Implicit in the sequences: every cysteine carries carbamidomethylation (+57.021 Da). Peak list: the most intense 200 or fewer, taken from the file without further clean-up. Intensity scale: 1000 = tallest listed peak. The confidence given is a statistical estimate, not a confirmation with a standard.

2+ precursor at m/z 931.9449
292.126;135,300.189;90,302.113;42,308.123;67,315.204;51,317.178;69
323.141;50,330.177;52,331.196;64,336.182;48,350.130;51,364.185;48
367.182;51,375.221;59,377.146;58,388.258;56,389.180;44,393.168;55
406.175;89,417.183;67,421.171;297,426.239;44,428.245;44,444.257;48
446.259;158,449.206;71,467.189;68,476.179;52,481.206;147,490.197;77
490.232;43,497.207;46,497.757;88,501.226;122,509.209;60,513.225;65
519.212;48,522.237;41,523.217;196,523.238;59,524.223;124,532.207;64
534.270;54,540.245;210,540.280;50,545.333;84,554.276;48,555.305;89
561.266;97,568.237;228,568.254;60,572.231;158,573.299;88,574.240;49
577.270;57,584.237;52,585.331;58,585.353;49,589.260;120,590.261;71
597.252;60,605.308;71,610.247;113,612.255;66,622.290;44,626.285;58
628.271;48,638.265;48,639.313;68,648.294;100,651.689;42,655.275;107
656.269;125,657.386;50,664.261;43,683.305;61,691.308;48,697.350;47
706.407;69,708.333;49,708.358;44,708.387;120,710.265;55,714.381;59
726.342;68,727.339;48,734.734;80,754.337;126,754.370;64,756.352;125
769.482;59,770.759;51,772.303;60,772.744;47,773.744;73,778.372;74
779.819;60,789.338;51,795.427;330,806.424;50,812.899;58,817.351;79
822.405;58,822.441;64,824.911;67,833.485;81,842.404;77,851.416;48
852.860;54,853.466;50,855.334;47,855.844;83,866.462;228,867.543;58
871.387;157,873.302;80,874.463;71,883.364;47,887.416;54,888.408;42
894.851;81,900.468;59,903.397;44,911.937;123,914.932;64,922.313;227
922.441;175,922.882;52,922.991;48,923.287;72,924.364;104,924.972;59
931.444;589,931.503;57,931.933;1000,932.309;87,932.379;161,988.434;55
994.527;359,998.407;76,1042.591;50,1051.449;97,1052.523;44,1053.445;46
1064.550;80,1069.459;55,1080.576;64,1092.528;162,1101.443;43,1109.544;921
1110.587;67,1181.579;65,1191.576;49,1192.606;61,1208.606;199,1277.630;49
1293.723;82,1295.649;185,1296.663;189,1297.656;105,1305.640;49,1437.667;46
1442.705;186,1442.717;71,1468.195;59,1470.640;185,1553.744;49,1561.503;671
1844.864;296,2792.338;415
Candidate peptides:
#1 GYAEFSVDQASYVALDK | very high, 99%
Mods: none
Molecular formula: C84H123N19O29
Mass error: +1.0 ppm
Bond coverage: 12 of 16
Neutral mass: 1861.875 Da
Explained peaks: 292.126 is b3; 375.221 is y3; 421.171 is b4; 428.245 is y4-18; 446.259 is y4; 497.757 is y9^2; 540.245 is a5; 545.333 is y5; 568.237 is b5; 639.313 is y12-18^2; 655.275 is b6; 708.387 is y6; 726.342 is a7; 727.339 is a7 iso1; 754.337 is b7; 795.427 is y7; 812.899 is y15-18^2; 866.462 is y8; 994.527 is y9; 1051.449 is b10-17; 1092.528 is y10-17; 1109.544 is y10; 1191.576 is y11-17; 1208.606 is y11; 1277.630 is y12-18; 1295.649 is y12; 1296.663 is y12 iso1; 1297.656 is y12 iso2; 1442.717 is y13; 1470.640 is b14-18; 1553.744 is y14-18

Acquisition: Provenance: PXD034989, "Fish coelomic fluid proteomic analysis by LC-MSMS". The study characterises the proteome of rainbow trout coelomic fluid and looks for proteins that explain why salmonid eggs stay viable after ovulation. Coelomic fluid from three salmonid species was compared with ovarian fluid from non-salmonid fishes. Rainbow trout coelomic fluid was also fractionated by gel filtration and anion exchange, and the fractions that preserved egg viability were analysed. Cleavage enzyme: trypsin. Acquisition was done on timsTOF Pro.